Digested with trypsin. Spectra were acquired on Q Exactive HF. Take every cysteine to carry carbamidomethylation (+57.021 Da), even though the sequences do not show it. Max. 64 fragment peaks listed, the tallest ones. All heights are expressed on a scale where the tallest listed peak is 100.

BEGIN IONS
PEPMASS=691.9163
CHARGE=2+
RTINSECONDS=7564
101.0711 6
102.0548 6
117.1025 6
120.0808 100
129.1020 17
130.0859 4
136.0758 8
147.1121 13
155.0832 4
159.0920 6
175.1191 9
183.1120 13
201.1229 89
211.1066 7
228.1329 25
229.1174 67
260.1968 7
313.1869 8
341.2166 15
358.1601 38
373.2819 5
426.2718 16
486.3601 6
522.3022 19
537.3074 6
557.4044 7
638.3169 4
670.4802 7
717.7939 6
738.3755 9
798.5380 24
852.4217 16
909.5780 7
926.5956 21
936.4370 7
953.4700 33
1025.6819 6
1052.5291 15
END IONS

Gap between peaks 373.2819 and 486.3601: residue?
The separation is 113.0782, consistent with leucine or isoleucine (L/I) at residue mass 113.0841.

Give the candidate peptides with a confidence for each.
DLEVQGALALILK (99%)

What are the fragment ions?
201.1229,a2
229.1174,b2
358.1601,b3
798.5380,y8
926.5956,y9
129.1020,y1-H2O
147.1121,y1
313.1869,int(GALA)
211.1066,b2-H2O
260.1968,y2
670.4802,y6
557.4044,y5
909.5780,y9-NH3
486.3601,y4
101.0711,imm Q
102.0548,imm E
1025.6819,y10
373.2819,y3
130.0859,y1-NH3
Probable second peptide in the scan: VQLVGDDFFVTNTDYLAR/3 at m/z 691.68, with y1 175.1191, b2 228.1329, b3 341.2166, y4 522.3022, y6 738.3755, y7 852.4217, y8 953.4700, y9 1052.5291